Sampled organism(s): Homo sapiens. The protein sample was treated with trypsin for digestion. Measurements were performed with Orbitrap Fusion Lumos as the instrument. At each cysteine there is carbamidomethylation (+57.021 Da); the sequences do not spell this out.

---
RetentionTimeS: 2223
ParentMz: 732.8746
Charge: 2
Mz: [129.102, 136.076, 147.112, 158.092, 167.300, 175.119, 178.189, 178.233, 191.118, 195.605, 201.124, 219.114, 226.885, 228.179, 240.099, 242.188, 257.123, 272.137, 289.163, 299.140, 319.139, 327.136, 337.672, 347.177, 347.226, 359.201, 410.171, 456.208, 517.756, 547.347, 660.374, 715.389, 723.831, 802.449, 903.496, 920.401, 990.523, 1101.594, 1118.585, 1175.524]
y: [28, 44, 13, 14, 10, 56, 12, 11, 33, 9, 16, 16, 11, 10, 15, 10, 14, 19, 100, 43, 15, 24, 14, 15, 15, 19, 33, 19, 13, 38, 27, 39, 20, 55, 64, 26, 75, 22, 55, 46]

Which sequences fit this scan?
#1 AFQQSTAASLTSPR [high, 99%]

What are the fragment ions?
175.119 = y1, 359.201 = y3, 660.374 = y6, 802.449 = y8, 903.496 = y9, 990.523 = y10, 1118.585 = y11, 219.114 = b2, 347.177 = b3, 158.092 = y1-NH3, 191.118 = a2